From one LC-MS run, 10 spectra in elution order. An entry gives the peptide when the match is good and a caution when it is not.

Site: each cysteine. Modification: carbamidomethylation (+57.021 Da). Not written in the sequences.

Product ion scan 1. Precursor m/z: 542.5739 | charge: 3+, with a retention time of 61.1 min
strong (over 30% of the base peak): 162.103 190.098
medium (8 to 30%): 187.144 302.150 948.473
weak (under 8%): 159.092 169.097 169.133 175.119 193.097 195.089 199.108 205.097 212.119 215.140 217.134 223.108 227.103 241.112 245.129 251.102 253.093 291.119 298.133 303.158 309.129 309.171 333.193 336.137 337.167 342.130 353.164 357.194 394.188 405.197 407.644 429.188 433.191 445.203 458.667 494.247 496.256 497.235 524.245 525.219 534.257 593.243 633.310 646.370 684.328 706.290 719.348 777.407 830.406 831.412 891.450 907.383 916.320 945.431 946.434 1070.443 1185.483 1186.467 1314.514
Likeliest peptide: TLPEDYNCHYWK
Chance of being right: 0.90
Formula: C74H100N18O22S | Calculated mass: 1624.6980 Da | Precursor mass error: +1.1 ppm | Stretches of unproven order: T1-L2, N7-C8, W11-K12
Ions assigned: {"159.092": "Imm-W", "187.144": "a2", "215.140": "b2", "333.193": "y2", "496.256": "y3", "593.243": "y8²⁺", "633.310": "y4", "706.290": "y10²⁺", "907.383": "y6", "1070.443": "y7", "1185.483": "y8", "1314.514": "y9"}

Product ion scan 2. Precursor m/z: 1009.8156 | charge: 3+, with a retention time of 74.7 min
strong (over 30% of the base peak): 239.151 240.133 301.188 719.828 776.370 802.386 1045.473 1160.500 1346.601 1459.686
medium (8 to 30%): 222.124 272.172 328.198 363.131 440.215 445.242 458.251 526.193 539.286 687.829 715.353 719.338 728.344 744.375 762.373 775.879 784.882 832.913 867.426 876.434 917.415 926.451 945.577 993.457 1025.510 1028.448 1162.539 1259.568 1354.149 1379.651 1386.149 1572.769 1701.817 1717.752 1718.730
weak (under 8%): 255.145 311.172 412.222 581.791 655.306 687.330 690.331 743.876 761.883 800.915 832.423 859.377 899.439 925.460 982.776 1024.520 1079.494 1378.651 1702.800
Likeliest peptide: QKAEVYSHVHM(ox)ELISVDQDSGAEWPR
Chance of being right: 0.99
Formula: C131H199N37O44S | Calculated mass: 3026.4192 Da | Precursor mass error: +1.9 ppm | Stretches of unproven order: Q1-K2, E4-V9, H10-M11, G21-E23, P25-R26
Ions assigned: {"239.151": "b2-H2O", "240.133": "b2-NH3", "255.145": "y2-NH3", "272.172": "y2", "311.172": "b3-NH3", "328.198": "b3", "440.215": "b4-NH3", "458.251": "y3", "539.286": "b5-NH3", "581.791": "b10-NH3²⁺", "655.306": "b11-NH3²⁺", "715.353": "y6", "719.338": "b12-H2O²⁺", "719.828": "b12-NH3²⁺", "728.344": "b12²⁺", "775.879": "b13-H2O²⁺", "776.370": "b13-NH3²⁺", "784.882": "b13²⁺", "802.386": "y7", "832.423": "b14-H2O²⁺", "832.913": "b14-NH3²⁺", "876.434": "b15-NH3²⁺", "917.415": "y8", "925.460": "b8-H2O", "993.457": "y17²⁺", "1024.520": "b9-H2O", "1025.510": "b9-NH3", "1028.448": "y9-NH3", "1045.473": "y9", "1160.500": "y10", "1259.568": "y11", "1346.601": "y12", "1354.149": "y24-CH4SO²⁺", "1378.651": "b24²⁺", "1386.149": "y24²⁺", "1459.686": "y13", "1572.769": "y14", "1701.817": "y15"}

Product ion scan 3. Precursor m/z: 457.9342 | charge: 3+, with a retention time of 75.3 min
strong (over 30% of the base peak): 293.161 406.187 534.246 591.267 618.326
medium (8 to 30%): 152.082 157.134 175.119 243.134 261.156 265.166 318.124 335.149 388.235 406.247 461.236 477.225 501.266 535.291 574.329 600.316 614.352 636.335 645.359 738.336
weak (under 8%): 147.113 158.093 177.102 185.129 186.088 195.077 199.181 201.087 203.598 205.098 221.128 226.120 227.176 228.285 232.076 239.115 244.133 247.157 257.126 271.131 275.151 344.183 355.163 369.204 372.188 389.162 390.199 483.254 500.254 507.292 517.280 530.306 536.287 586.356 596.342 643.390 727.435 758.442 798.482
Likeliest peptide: KAATELLALAENK
Chance of being right: 0.99
Formula: C60H106N16O20 | Calculated mass: 1370.7769 Da | Precursor mass error: +2.8 ppm | Stretches of unproven order: K1-E5, A8-L9
Ions assigned: {"147.113": "y1", "244.133": "y2-NH3", "261.156": "y2", "372.188": "y3-H2O", "390.199": "y3", "461.236": "y4", "483.254": "b5-H2O", "501.266": "b5", "586.356": "a6", "596.342": "b6-H2O", "614.352": "b6", "645.359": "y6", "727.435": "b7", "758.442": "y7"}

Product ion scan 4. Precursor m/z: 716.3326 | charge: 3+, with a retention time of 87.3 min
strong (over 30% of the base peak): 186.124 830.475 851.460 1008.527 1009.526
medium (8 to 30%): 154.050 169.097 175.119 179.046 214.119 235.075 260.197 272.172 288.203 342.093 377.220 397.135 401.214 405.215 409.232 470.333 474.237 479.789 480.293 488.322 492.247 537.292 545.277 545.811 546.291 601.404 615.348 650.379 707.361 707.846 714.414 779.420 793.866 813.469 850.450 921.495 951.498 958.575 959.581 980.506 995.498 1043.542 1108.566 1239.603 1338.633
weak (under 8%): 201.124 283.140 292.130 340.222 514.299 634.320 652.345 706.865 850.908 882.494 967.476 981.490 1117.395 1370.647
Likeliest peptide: NVSM(ox)LSEMMQEHDEPILK
Chance of being right: 0.90
Close rivals: NVSMLSEM(ox)MQEHDEPILK [0.05]
Positional isomers that this scan does not fully resolve.
Formula: C89H147N23O32S3 | Calculated mass: 2145.9745 Da | Precursor mass error: +0.7 ppm | Stretches of unproven order: N1-V2, S3-L5, S6-E7, H12-E14, P15-I16, L17-K18
Ions assigned (top candidate): {"186.124": "a2", "214.119": "b2", "260.197": "y2", "283.140": "b3-H2O", "470.333": "y4", "793.866": "y13²⁺", "851.460": "y7", "980.506": "y8", "1108.566": "y9", "1239.603": "y10", "1370.647": "y11"}

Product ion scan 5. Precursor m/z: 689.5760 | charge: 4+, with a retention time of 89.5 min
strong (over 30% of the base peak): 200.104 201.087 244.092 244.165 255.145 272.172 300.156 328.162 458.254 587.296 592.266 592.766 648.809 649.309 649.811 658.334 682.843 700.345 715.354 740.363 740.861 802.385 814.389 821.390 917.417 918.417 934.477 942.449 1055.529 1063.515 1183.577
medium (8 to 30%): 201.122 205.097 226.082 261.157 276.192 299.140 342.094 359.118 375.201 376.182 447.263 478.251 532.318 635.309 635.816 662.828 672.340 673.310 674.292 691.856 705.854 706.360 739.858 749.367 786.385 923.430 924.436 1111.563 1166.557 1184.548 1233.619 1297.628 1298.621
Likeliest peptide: AEVYSHVHMELISVDQDSGAEWPR
Chance of being right: 0.99
Formula: C120H179N33O40S | Calculated mass: 2754.2708 Da | Precursor mass error: +1.5 ppm | Stretches of unproven order: A1-E2, Y4-V7, M9-E10, I12-Q16, P23-R24
Ions assigned: {"201.087": "b2", "255.145": "y2-NH3", "272.172": "y2", "300.156": "b3", "458.254": "y3", "587.296": "y4", "592.266": "b10²⁺", "592.766": "b10²⁺ M+1", "648.809": "b11²⁺", "658.334": "y5", "715.354": "y6", "739.858": "b13-H2O²⁺", "786.385": "b7", "802.385": "y7", "917.417": "y8", "918.417": "y8 M+1", "923.430": "b8", "924.436": "b8 M+1"}

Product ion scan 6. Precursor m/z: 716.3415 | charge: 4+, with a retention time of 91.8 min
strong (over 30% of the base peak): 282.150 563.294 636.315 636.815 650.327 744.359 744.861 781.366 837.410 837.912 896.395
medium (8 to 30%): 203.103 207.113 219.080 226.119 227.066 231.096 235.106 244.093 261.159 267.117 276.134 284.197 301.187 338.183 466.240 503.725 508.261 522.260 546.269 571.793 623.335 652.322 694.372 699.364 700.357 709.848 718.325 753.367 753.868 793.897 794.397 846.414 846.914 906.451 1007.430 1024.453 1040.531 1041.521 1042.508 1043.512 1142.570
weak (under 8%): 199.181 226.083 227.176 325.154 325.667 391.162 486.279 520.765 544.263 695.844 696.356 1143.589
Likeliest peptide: AIVMAHAPDHVEFSVSFQDMSPQYR
Chance of being right: 0.99
Formula: C127H188N34O38S2 | Calculated mass: 2861.3265 Da | Precursor mass error: +3.6 ppm | Stretches of unproven order: A1-V3, M4-A5, P8-D9, V15-S16, Y24-R25
Ions assigned: {"207.113": "internal FS-CO", "219.080": "internal MS", "226.119": "internal PQ", "235.106": "internal FS", "244.093": "internal QD", "276.134": "internal FQ", "282.150": "y4²⁺", "284.197": "b3", "325.667": "y5²⁺", "338.183": "y2", "391.162": "internal FQD", "466.240": "y3", "486.279": "b5", "503.725": "y8-H2O²⁺", "522.260": "b10²⁺", "546.269": "y4-NH3", "563.294": "y4", "571.793": "b11²⁺", "623.335": "b6", "636.315": "b12²⁺", "636.815": "b12²⁺ M+1", "650.327": "y5", "694.372": "b7", "709.848": "b13²⁺", "744.359": "b14-H2O²⁺", "744.861": "b14-H2O²⁺ M+1", "753.367": "b14²⁺", "753.868": "b14²⁺ M+1", "781.366": "y6", "793.897": "b15-H2O²⁺", "794.397": "b15-H2O²⁺ M+1", "837.410": "b16-H2O²⁺", "837.912": "b16-H2O²⁺ M+1", "846.414": "b16²⁺", "846.914": "b16²⁺ M+1", "896.395": "y7", "906.451": "b9", "1007.430": "y8-NH3", "1024.453": "y8", "1043.512": "b10", "1142.570": "b11"}

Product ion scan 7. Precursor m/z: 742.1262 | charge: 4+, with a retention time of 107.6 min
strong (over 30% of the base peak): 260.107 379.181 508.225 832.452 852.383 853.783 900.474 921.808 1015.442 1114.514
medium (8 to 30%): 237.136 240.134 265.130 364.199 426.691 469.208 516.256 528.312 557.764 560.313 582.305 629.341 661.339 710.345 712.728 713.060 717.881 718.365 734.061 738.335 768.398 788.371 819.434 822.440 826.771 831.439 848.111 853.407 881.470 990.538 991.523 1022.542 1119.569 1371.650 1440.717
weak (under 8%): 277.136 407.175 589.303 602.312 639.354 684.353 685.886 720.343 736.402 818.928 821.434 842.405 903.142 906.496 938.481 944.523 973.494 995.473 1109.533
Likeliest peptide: AMGFPFDRPAPAATTLSDFLRPNM(ox)AVR
Chance of being right: 0.90
Formula: C132H205N37O37S2 | Calculated mass: 2964.4739 Da | Precursor mass error: +0.6 ppm | Stretches of unproven order: A1-M2, F6-D7, P9-A13, S17-D18, F19-R27
Ions assigned: {"240.134": "internal APA", "260.107": "b3", "379.181": "a4", "407.175": "b4", "516.256": "internal PFDR", "528.312": "y9-CH4SO²⁺", "560.313": "y9²⁺", "629.341": "y11-CH4SO²⁺", "639.354": "y6-CH4SO", "661.339": "y11²⁺", "685.886": "y12-CH4SO²⁺", "717.881": "y12²⁺", "734.061": "y20³⁺", "736.402": "y13-CH4SO²⁺", "768.398": "y13²⁺", "818.928": "y14²⁺", "819.434": "y14²⁺ M+1", "821.434": "y22³⁺", "853.783": "y23³⁺", "921.808": "y25³⁺", "990.538": "y19-CH4SO²⁺", "1022.542": "y19²⁺"}

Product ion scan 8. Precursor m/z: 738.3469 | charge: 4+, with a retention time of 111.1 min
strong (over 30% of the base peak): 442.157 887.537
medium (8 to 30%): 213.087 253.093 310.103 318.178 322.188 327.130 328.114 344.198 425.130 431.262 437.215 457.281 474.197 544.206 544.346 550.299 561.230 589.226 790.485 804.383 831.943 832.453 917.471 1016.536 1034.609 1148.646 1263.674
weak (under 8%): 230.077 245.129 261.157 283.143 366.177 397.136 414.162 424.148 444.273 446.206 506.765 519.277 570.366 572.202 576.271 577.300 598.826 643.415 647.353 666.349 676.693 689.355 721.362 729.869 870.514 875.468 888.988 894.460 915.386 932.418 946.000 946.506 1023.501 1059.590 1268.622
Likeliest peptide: NIEM(ox)ASGPNSPVQTEQDIEDIFGDSLK
Chance of being right: 0.60
Ions assigned: {"519.277": "y5", "666.349": "y6", "894.460": "y8", "1023.501": "y9"}
Probably mixed in: DPDNFPFVILGNK [z=2] - b2 213.087, y2 261.157, y3 318.178, b3 328.114, y4 431.262, b4 442.157, y5 544.346, b5 589.226, y6 643.415, y7 790.485, y8 887.537, b8 932.418, y9 1034.609, y10 1148.646, y11 1263.674

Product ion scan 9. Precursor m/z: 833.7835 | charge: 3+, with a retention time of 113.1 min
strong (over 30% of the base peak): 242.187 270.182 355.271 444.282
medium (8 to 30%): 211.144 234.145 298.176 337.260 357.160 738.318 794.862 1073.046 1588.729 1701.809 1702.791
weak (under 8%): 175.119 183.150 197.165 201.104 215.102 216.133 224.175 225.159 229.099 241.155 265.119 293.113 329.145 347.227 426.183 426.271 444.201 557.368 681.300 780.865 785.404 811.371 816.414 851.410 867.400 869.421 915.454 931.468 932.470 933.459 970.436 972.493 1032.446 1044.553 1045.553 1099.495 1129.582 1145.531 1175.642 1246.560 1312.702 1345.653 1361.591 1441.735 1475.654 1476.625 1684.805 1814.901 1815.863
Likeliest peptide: LKIPMQSIFEHEFDNLIPLSK
Chance of being right: 0.99
Formula: C116H183N27O32S | Calculated mass: 2498.3243 Da | Precursor mass error: +1.7 ppm | Stretches of unproven order: L1-K2, P4-F9, E12-N15, S20-K21
Ions assigned: {"183.150": "internal IP-CO", "201.104": "internal PM-CO", "211.144": "internal IP", "216.133": "y2-H2O", "224.175": "b2-H2O", "225.159": "b2-NH3", "229.099": "internal PM", "234.145": "y2", "242.187": "b2", "270.182": "y5-H2O²⁺", "298.176": "internal PLS", "337.260": "b3-H2O", "347.227": "y3", "355.271": "b3", "357.160": "internal PMQ", "426.271": "y4-H2O", "444.282": "y4", "557.368": "y5", "915.454": "b15²⁺", "1073.046": "y18²⁺", "1129.582": "y19²⁺", "1175.642": "y10", "1312.702": "y11", "1441.735": "y12"}

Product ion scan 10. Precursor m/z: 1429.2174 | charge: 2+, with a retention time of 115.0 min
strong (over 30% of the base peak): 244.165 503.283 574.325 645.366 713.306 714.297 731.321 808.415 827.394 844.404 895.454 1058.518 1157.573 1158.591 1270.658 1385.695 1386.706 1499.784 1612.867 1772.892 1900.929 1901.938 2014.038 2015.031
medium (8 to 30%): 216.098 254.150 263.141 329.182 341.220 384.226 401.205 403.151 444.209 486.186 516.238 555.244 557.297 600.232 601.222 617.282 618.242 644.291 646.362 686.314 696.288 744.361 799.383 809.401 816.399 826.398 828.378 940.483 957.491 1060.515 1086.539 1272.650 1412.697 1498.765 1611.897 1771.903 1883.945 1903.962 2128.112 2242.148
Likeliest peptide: ISAEDTNIIECLIDLVYSYAATGTPK
Chance of being right: 0.99
Formula: C126H201N29O44S | Calculated mass: 2856.4103 Da | Precursor mass error: +3.5 ppm | Stretches of unproven order: I1-E4, C11-L12, T22-T24, P25-K26
Ions assigned: {"216.098": "internal TN", "244.165": "y2", "254.150": "b3-H2O", "263.141": "internal VY", "329.182": "internal TNI", "341.220": "internal NII", "384.226": "y4-H2O", "401.205": "b4", "444.209": "internal DTNI", "503.283": "y5", "516.238": "b5", "557.297": "y6-NH3", "574.325": "y6", "617.282": "b6", "645.366": "y7", "713.306": "b7-H2O", "714.297": "b7-NH3", "731.321": "b7", "808.415": "y8", "826.398": "b8-H2O", "827.394": "b8-NH3", "844.404": "b8", "895.454": "y9", "957.491": "b9", "1058.518": "y10", "1086.539": "b10", "1157.573": "y11", "1270.658": "y12", "1385.695": "y13", "1386.706": "y13 M+1", "1498.765": "y14", "1771.903": "y16", "1772.892": "y16 M+1", "1883.945": "y17-NH3", "1900.929": "y17", "2014.038": "y18"}

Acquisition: Origin (species): Bombyx mori. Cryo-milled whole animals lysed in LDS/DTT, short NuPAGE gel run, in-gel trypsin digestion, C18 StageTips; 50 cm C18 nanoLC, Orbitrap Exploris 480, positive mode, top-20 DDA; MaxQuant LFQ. Experimental condition: material: whole animal; time: egg, freshly laid (white); stage: egg. The proteins had been digested by trypsin. Data were collected with HCD fragmentation on Orbitrap Exploris 480.